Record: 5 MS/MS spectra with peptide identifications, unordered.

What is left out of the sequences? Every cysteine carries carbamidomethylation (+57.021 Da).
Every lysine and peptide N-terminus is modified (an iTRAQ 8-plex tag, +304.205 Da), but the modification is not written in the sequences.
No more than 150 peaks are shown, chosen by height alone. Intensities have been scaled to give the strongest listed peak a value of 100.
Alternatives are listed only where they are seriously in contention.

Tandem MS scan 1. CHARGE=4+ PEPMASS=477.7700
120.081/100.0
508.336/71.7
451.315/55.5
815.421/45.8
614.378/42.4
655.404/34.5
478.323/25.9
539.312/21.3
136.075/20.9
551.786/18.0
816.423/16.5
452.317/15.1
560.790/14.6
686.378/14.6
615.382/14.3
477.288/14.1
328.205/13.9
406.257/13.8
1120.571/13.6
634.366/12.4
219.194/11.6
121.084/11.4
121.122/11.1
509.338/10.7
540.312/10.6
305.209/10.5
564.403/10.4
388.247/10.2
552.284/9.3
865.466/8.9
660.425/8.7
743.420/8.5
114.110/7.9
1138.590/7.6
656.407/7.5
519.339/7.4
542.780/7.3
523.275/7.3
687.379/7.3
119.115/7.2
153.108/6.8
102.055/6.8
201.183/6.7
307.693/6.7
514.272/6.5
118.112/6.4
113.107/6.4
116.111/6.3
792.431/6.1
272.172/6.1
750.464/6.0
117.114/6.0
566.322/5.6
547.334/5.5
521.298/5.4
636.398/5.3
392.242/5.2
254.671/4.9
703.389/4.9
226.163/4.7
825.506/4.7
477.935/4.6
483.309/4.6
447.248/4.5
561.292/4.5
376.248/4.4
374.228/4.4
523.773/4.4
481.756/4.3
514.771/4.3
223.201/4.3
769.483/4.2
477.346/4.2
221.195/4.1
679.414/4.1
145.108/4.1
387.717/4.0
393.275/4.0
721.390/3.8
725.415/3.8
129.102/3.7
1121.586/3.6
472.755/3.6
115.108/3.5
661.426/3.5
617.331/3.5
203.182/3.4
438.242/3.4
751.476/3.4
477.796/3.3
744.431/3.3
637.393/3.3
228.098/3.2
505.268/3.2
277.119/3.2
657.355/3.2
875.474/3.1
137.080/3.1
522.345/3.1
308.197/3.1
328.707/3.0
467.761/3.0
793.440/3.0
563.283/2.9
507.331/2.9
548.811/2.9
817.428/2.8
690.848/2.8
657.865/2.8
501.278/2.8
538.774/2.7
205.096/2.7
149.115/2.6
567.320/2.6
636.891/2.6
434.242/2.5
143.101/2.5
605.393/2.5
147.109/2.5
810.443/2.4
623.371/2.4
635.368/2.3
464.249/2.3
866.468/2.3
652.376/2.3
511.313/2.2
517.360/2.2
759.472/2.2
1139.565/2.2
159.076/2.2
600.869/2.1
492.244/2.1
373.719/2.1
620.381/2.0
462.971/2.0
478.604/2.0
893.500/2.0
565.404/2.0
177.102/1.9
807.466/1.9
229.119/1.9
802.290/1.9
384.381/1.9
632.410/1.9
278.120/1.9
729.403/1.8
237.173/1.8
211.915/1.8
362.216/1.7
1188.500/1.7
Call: TLDSATSTGIFGK via the M+2 peak (99%)
Mods: only the fixed ones
Ion assignments: [(451.315, "y1"), (226.163, "y1 2+"), (508.336, "y2"), (254.671, "y2 2+"), (655.404, "y3"), (328.205, "y3 2+"), (825.506, "y5"), (406.257, "b1"), (519.339, "b2"), (634.366, "b3"), (721.390, "b4"), (792.431, "b5"), (1138.590, "b9"), (637.393, "y3-H2O"), (548.811, "y8-H2O 2+"), (703.389, "b4-H2O"), (875.474, "b6-H2O"), (1120.571, "b9-H2O"), (305.209, "cleaved tag"), (113.107, "reporter ion"), (114.110, "reporter ion"), (115.108, "reporter ion"), (116.111, "reporter ion"), (117.114, "reporter ion"), (118.112, "reporter ion"), (119.115, "reporter ion"), (121.122, "reporter ion"), (328.707, "y3 2+ 13C"), (452.317, "y1 13C"), (509.338, "y2 13C"), (635.368, "b3 13C"), (656.407, "y3 13C"), (793.440, "b5 13C")]

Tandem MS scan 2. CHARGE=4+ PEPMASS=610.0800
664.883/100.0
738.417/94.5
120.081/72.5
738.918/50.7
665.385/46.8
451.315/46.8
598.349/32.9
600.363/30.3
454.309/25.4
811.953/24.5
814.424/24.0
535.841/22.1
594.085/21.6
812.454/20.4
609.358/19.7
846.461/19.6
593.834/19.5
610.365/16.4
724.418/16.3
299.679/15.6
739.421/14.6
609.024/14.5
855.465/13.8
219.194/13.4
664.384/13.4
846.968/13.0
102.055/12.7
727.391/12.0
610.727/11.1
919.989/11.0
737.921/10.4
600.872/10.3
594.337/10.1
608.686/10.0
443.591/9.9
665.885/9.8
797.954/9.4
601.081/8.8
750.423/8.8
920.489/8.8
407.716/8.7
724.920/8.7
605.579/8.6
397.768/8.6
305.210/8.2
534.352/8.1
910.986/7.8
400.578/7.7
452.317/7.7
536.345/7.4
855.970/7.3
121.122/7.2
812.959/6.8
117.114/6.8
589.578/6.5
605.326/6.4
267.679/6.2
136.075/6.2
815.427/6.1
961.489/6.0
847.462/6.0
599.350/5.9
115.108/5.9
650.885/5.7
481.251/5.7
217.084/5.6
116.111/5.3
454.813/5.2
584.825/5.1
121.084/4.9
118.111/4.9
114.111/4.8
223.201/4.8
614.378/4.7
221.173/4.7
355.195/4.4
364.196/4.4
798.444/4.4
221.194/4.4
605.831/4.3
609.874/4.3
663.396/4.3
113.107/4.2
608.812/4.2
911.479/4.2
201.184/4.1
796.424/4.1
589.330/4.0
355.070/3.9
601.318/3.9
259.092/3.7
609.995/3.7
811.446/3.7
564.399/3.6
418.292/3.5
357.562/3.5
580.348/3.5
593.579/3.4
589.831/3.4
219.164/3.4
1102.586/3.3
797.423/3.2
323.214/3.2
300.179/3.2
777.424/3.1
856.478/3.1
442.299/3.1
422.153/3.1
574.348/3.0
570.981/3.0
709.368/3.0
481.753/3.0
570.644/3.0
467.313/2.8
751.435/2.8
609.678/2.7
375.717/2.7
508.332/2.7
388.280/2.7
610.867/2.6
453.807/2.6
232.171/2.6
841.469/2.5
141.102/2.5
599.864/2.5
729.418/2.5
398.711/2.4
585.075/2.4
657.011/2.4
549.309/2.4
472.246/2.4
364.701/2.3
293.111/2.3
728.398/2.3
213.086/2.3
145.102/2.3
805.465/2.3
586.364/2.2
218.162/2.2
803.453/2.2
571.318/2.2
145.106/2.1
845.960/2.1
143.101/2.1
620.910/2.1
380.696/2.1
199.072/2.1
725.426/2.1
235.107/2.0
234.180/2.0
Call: GKLYEEFFSEM[+15.9949]K via the M+1 peak (99%)
Mods: oxidation on M11
Ion assignments: [(451.315, "y1"), (598.349, "y2"), (299.679, "y2 2+"), (727.391, "y3"), (364.196, "y3 2+"), (814.424, "y4"), (407.716, "y4 2+"), (961.489, "y5"), (481.251, "y5 2+"), (397.768, "b2 2+"), (454.309, "b3 2+"), (535.841, "b4 2+"), (600.363, "b5 2+"), (664.883, "b6 2+"), (738.417, "b7 2+"), (811.953, "b8 2+"), (855.465, "b9 2+"), (919.989, "b10 2+"), (534.352, "y2-CH4SO"), (267.679, "y2-CH4SO 2+"), (663.396, "y3-CH4SO"), (355.195, "y3-H2O 2+"), (750.423, "y4-CH4SO"), (375.717, "y4-CH4SO 2+"), (398.711, "y4-H2O 2+"), (472.246, "y5-H2O 2+"), (729.418, "b7-H2O 2+"), (846.461, "b9-H2O 2+"), (910.986, "b10-H2O 2+"), (593.834, "p-CH4SO 4+"), (605.326, "p-H2O 4+"), (605.579, "p-NH3 4+"), (235.107, "internal FS"), (259.092, "internal EE"), (293.111, "internal YE"), (422.153, "internal YEE"), (102.055, "imm(E)"), (136.075, "imm(Y)"), (305.210, "cleaved tag"), (113.107, "reporter ion"), (114.111, "reporter ion"), (115.108, "reporter ion"), (116.111, "reporter ion"), (117.114, "reporter ion"), (118.111, "reporter ion"), (121.122, "reporter ion"), (300.179, "y2 2+ 13C"), (364.701, "y3 2+ 13C"), (452.317, "y1 13C"), (454.813, "b3 2+ 13C"), (481.753, "y5 2+ 13C"), (536.345, "b4 2+ 13C"), (594.085, "p-CH4SO 4+ 13C"), (594.337, "p-CH4SO 4+ 13C2"), (599.350, "y2 13C"), (605.831, "p-NH3 4+ 13C"), (665.385, "b6 2+ 13C"), (665.885, "b6 2+ 13C2"), (728.398, "y3 13C"), (738.918, "b7 2+ 13C"), (739.421, "b7 2+ 13C2"), (812.454, "b8 2+ 13C"), (812.959, "b8 2+ 13C2"), (815.427, "y4 13C"), (846.968, "b9-H2O 2+ 13C"), (847.462, "b9-H2O 2+ 13C2"), (855.970, "b9 2+ 13C"), (856.478, "b9 2+ 13C2"), (920.489, "b10 2+ 13C")]

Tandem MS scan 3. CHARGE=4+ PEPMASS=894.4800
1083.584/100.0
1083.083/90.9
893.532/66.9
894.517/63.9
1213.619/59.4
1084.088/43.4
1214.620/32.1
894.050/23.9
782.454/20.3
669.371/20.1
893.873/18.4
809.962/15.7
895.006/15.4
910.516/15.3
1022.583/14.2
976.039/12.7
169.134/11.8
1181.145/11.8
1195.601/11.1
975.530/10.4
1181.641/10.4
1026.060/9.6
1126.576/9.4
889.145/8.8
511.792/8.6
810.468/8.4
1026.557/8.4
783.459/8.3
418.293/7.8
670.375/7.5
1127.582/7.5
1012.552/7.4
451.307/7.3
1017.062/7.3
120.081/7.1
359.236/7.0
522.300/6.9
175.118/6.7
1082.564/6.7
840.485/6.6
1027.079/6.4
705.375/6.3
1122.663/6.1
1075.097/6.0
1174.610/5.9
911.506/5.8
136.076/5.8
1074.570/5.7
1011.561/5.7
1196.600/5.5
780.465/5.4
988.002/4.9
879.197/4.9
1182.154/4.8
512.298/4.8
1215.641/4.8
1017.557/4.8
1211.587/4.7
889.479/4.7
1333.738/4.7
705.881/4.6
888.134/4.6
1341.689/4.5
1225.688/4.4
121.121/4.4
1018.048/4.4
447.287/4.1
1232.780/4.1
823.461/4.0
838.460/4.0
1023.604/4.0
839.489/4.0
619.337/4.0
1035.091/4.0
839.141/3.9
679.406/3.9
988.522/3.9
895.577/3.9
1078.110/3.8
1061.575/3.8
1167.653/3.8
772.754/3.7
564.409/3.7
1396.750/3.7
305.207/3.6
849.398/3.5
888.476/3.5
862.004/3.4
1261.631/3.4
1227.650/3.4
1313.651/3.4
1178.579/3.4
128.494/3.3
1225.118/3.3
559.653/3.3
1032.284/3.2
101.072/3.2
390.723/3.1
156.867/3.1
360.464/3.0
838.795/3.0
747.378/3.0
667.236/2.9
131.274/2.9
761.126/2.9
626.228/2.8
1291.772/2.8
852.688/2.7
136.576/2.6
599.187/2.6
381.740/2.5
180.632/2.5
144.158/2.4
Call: LFNTLEVVNQRPAYTNPVSDTQIFYALR via the M+1 peak (99%)
Mods: only the fixed ones
Ion assignments: [(175.118, "y1"), (359.236, "y3"), (522.300, "y4"), (669.371, "y5"), (782.454, "y6"), (910.516, "y7"), (1011.561, "y8"), (1126.576, "y9"), (1213.619, "y10"), (705.375, "y12 2+"), (747.378, "y19 3+"), (418.293, "b1"), (679.406, "b3"), (780.465, "b4"), (1022.583, "b6"), (809.962, "b11 2+"), (975.530, "b14 2+"), (1026.060, "b15 2+"), (1083.083, "b16 2+"), (1181.145, "b18 2+"), (1396.750, "b22 2+"), (1195.601, "y10-H2O"), (1017.062, "b15-H2O 2+"), (1074.570, "b16-NH3 2+"), (1215.641, "b19-H2O 2+"), (101.072, "imm(Q)"), (136.076, "imm(Y)"), (121.121, "reporter ion"), (670.375, "y5 13C"), (705.881, "y12 2+ 13C"), (783.459, "y6 13C"), (810.468, "b11 2+ 13C"), (976.039, "b14 2+ 13C"), (1017.557, "b15-H2O 2+ 13C"), (1026.557, "b15 2+ 13C"), (1083.584, "b16 2+ 13C"), (1084.088, "b16 2+ 13C2"), (1127.582, "y9 13C"), (1181.641, "b18 2+ 13C"), (1196.600, "y10-H2O 13C"), (1214.620, "y10 13C")]

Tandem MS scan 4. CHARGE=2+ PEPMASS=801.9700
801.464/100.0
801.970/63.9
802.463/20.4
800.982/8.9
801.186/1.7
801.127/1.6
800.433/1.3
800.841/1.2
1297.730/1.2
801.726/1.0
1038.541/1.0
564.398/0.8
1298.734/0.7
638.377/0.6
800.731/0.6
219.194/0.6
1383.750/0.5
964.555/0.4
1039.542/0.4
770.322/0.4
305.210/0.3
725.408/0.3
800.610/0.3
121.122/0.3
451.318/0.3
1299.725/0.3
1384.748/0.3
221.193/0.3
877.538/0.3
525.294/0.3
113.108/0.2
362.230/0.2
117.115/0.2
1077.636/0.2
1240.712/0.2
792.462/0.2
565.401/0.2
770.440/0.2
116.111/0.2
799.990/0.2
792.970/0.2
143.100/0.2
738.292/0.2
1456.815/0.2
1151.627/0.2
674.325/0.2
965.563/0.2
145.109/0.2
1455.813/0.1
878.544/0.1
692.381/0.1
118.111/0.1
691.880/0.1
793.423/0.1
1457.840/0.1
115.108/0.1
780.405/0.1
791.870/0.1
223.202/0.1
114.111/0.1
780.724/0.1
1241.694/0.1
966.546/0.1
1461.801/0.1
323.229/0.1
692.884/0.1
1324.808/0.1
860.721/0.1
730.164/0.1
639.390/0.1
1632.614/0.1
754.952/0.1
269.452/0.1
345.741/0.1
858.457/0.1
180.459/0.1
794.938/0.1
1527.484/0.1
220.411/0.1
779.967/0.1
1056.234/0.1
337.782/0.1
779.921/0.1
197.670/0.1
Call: GYISPTDLK via the M+1 peak (99%)
Mods: only the fixed ones
Ion assignments: [(451.318, "y1"), (564.398, "y2"), (877.538, "y5"), (964.555, "y6"), (1077.636, "y7"), (1240.712, "y8"), (362.230, "b1"), (525.294, "b2"), (638.377, "b3"), (725.408, "b4"), (1038.541, "b7"), (1151.627, "b8"), (792.462, "p-H2O 2+"), (801.464, "p 2+"), (305.210, "cleaved tag"), (113.108, "reporter ion"), (114.111, "reporter ion"), (115.108, "reporter ion"), (116.111, "reporter ion"), (117.115, "reporter ion"), (118.111, "reporter ion"), (121.122, "reporter ion"), (565.401, "y2 13C"), (792.970, "p-H2O 2+ 13C"), (801.970, "p 2+ 13C"), (878.544, "y5 13C"), (965.563, "y6 13C"), (1039.542, "b7 13C")]

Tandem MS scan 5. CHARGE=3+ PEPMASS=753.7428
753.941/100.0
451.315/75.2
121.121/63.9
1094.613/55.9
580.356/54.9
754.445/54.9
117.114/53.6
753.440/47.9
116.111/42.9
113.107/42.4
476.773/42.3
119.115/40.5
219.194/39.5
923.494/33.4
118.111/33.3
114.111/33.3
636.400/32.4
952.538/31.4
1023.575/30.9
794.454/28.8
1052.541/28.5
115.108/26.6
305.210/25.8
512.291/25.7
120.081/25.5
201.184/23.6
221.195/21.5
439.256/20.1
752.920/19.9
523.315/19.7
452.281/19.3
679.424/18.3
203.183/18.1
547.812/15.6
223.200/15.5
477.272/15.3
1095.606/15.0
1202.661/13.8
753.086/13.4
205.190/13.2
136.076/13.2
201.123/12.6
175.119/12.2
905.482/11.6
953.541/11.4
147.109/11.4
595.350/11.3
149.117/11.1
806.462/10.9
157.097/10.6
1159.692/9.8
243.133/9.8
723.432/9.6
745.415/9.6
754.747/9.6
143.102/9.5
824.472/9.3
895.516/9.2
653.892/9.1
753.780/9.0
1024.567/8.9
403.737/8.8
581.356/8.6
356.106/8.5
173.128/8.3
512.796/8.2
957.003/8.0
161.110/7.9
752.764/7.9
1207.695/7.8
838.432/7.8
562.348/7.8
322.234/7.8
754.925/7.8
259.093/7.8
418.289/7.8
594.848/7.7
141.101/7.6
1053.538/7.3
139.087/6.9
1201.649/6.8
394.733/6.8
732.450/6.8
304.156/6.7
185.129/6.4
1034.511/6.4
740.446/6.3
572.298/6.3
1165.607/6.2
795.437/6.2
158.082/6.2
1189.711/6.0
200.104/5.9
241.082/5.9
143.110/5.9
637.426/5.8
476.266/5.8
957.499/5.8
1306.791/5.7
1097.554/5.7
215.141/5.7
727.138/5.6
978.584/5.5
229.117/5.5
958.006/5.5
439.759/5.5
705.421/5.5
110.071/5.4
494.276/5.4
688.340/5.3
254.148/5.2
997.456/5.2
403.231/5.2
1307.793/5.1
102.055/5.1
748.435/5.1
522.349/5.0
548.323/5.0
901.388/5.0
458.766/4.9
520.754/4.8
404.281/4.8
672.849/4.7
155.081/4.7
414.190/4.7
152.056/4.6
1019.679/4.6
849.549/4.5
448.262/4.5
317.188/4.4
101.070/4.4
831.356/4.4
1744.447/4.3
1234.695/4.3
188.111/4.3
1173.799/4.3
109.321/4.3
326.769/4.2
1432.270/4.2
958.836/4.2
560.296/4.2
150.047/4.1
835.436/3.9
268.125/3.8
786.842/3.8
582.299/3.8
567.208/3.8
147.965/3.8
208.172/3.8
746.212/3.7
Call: FAISTAGAALEEDVQ[+0.9840]K (99%)
Mods: deamidation on Q15
Precursor mass error: -8.4 ppm
Ion assignments: [(451.315, "y1"), (580.356, "y2"), (679.424, "y3"), (794.454, "y4"), (923.494, "y5"), (1052.541, "y6"), (1165.607, "y7"), (452.281, "b1"), (523.315, "b2"), (636.400, "b3"), (723.432, "b4"), (824.472, "b5"), (895.516, "b6"), (952.538, "b7"), (1023.575, "b8"), (1094.613, "b9"), (1207.695, "b10"), (562.348, "y2-H2O"), (905.482, "y5-H2O"), (705.421, "b4-H2O"), (806.462, "b5-H2O"), (173.128, "internal IS-CO"), (185.129, "internal AI"), (200.104, "internal AGA"), (201.123, "internal IS"), (229.117, "internal VQ[+0.9840]"), (241.082, "internal EE-H2O"), (243.133, "internal LE"), (259.093, "internal EE"), (102.055, "imm(E)"), (305.210, "cleaved tag"), (113.107, "reporter ion"), (114.111, "reporter ion"), (115.108, "reporter ion"), (116.111, "reporter ion"), (117.114, "reporter ion"), (118.111, "reporter ion"), (119.115, "reporter ion"), (121.121, "reporter ion"), (581.356, "y2 13C"), (953.541, "b7 13C"), (1053.538, "y6 13C")]

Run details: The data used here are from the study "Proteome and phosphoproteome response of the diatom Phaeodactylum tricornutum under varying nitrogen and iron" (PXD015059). Sample species: Phaeodactylum tricornutum. Digested with trypsin. MS instrument: LTQ Orbitrap Velos.